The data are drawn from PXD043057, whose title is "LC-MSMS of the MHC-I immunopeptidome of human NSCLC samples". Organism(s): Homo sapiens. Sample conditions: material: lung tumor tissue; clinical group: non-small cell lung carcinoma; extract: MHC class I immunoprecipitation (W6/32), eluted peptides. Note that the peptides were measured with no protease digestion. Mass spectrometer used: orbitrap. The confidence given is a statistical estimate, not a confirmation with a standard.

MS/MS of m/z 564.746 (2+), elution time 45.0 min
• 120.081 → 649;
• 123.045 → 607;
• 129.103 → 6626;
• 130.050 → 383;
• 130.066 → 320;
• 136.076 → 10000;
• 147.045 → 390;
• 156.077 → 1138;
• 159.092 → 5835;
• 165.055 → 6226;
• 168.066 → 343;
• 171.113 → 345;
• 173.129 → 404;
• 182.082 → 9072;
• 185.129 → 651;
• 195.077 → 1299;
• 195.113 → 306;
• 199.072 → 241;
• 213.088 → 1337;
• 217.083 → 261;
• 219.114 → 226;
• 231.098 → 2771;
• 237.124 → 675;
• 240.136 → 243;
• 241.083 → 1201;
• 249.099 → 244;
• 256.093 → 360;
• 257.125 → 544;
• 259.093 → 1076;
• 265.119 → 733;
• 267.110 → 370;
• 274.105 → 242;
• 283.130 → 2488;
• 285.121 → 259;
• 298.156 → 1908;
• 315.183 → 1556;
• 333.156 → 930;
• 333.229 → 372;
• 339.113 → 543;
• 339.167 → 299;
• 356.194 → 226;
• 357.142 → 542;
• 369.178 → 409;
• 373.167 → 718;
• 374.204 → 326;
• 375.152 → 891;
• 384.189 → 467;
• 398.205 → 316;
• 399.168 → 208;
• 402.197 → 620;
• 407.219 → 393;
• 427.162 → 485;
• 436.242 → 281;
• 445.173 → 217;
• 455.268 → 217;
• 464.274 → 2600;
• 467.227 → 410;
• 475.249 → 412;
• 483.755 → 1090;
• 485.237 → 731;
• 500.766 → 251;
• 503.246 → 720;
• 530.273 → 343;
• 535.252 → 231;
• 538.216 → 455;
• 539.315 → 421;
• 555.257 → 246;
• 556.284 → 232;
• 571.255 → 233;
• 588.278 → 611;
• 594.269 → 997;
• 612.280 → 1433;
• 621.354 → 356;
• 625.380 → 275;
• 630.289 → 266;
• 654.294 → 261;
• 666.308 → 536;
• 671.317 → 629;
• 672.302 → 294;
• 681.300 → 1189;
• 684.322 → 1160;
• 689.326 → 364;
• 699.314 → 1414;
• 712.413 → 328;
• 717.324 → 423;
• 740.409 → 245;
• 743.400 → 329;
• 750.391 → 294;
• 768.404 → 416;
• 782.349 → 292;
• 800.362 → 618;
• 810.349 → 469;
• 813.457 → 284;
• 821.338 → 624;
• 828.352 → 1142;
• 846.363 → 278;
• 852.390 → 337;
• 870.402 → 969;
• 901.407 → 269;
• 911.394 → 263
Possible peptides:
- EEWKGSETY (prob. 0.99)
Theoretical neutral mass: 1127.4771 Da | Bonds covered: 6 of 8 | Species: Homo sapiens | Observed mass: 1127.477 Da | Order taken from the database: K4-G5
Peak labels: 136.076 = immonium Y; 159.092 = immonium W; 182.082 = y1; 199.072 = internal SE-H2O; 217.083 = internal SE; 231.098 = a2; 241.083 = b2-H2O; 256.093 = internal GSE-H2O; 259.093 = b2; 265.119 = y2-H2O; 274.105 = internal GSE; 283.130 = y2; 315.183 = internal WK; 375.152 = internal GSET; 402.197 = internal KGSE; 427.162 = b3-H2O; 445.173 = b3; 538.216 = y5-H2O; 555.257 = b4-H2O; 612.280 = b5-H2O; 630.289 = b5; 666.308 = y6-H2O; 684.322 = y6; 689.326 = a6; 699.314 = b6-H2O; 717.324 = b6; 828.352 = b7-H2O; 846.363 = b7; 852.390 = y7-H2O; 870.402 = y7